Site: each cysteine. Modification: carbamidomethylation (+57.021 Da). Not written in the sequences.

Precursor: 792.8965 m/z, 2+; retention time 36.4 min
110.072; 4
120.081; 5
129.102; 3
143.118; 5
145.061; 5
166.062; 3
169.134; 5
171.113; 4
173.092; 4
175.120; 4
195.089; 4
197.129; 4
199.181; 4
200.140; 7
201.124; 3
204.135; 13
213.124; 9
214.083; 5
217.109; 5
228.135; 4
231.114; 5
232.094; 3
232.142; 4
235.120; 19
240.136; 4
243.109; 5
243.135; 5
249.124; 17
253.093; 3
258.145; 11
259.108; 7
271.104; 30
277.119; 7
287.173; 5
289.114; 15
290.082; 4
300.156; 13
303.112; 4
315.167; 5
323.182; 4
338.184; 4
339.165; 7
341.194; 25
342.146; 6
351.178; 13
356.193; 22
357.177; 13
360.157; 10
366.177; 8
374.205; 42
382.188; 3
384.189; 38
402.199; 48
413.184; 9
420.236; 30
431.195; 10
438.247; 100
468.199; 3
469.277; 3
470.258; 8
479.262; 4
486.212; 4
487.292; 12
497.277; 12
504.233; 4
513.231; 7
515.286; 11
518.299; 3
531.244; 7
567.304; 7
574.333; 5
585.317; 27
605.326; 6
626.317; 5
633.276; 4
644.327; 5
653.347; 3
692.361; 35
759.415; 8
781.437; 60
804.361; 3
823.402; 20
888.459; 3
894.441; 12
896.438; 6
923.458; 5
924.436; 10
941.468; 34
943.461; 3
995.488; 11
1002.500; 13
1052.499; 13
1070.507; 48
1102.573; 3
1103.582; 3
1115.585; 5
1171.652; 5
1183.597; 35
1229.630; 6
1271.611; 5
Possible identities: {"SGSGLIECPVFPHGK": "99%"}
Molecular formula: C70H109N19O21S | Calculated monoisotopic mass: 1583.7766 Da | Matched intensity: 63% | Cleavages seen: 11 of 14 | Order not shown by the fragments: S1-G2, P9-V10, G14-K15
What each peak is: 204.135 y2+, 341.194 y3+, 438.247 y4+, 585.317 y5+, 781.437 y7+, 941.468 y8+, 1070.507 y9+, 1183.597 y10+, 145.061 b2+, 232.094 b3+, 289.114 b4+, 402.199 b5+, 515.286 b6+, 644.327 b7+, 804.361 b8+, 129.102 y1-H2O+, 323.182 y3-H2O+, 420.236 y4-H2O+, 924.436 y8-NH3+, 1052.499 y9-H2O+, 214.083 b3-H2O+, 271.104 b4-H2O+, 384.189 b5-H2O+, 497.277 b6-H2O+, 626.317 b7-H2O+, 374.205 a5+, 487.292 a6+, 143.118 internal GL-CO, 169.134 internal PV-CO, 171.113 internal GL, 195.089 internal HG, 197.129 internal PV, 235.120 internal PH, 240.136 internal SGL-H2O, 243.135 internal IE, 258.145 internal SGL, 290.082 internal EC, 315.167 internal GSGL, 382.188 internal FPH, 110.072 imm. H, 120.081 imm. F

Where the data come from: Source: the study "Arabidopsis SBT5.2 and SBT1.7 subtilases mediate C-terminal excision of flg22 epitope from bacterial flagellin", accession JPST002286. Recorded for this sample: organism: Arabidopsis thaliana; strain: Columbia; material: submerged culture medium; genotype: wild type; medium: B5 liquid medium with 1% sucrose; extract: Lys-C/trypsin digest. The protein sample was treated with trypsin for digestion. Instrument and fragmentation method: Q Exactive, HCD.